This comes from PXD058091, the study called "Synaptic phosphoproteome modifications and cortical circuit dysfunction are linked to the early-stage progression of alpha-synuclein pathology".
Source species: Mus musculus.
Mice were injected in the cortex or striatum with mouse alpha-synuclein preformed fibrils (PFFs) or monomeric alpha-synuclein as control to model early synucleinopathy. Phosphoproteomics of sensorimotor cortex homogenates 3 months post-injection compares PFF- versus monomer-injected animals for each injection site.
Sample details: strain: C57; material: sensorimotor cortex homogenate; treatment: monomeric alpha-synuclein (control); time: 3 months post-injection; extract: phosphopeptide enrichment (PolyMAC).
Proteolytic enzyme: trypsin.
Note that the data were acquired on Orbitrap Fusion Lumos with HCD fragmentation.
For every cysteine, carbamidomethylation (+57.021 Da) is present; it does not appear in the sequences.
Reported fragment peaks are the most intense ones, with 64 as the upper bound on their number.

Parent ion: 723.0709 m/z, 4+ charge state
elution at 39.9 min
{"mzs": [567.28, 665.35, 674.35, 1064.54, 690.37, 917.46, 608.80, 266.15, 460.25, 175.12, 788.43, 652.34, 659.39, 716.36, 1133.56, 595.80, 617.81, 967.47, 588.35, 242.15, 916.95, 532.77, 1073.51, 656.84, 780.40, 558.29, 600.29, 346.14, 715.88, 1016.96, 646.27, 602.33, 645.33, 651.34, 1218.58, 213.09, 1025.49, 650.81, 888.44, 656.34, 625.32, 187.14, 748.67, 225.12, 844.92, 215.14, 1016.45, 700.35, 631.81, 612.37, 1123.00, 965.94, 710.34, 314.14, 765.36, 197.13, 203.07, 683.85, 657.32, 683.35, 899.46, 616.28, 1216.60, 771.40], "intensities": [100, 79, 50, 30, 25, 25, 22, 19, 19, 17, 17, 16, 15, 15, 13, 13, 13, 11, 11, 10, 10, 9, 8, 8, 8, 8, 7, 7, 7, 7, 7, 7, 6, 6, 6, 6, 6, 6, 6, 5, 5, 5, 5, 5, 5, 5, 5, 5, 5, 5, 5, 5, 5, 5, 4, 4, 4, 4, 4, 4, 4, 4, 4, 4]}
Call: LQDSSDPDTGSEEEVSSRLS[+79.9663]PPHSPR (70%); or LQDSSDPDTGSEEEVS[+79.9663]SRLSPPHSPR (15%); or LQDSSDPDTGSEEEVSS[+79.9663]RLSPPHSPR (10%)
The fragments leave the site open.
Source protein: Rho guanine nucleotide exchange factor 2 (Arhgef2, Q60875)
Taxon: Mus musculus
Assigned peaks for the leading candidate: 690.37 = y6 | 175.12 = y1 | 967.47 = y18-H3PO4^2+ | 242.15 = b2 | 916.95 = y17-H3PO4^2+ | 1073.51 = y20-H3PO4^2+ | 780.40 = y14-H3PO4^2+ | 715.88 = y13-H3PO4^2+ | 1016.96 = b19^2+ | 646.27 = b6 | 650.81 = y11^2+ | 888.44 = y16-H3PO4^2+ | 748.67 = y20^3+ | 225.12 = b2-NH3 | 844.92 = y15-H3PO4^2+ | 1016.45 = y18^2+ | 700.35 = y12^2+ | 965.94 = y17^2+